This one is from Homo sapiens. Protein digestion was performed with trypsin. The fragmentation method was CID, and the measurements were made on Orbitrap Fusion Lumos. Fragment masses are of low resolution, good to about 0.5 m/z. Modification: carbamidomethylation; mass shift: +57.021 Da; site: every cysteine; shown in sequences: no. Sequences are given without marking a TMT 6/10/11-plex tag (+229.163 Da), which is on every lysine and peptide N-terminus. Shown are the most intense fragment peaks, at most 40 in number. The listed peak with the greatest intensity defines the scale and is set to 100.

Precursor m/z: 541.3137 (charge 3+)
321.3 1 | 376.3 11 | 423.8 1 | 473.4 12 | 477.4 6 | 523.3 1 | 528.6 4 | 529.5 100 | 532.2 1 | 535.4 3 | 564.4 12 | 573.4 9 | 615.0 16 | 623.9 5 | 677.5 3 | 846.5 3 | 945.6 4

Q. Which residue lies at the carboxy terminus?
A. Lysine [K].

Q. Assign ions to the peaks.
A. y1 = 376.3 | y2 = 477.4 | y3 = 564.4 | y4 = 677.5 | b2 = 473.4 | b5 = 846.5 | b6 = 945.6 | b7++ = 529.5 | b8++ = 573.4 | b9-H2O++ = 615.0 | p-H2O+++ = 535.4

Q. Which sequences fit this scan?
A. QDLEMVLSTK
How sure: 99%
Alternatives: none in contention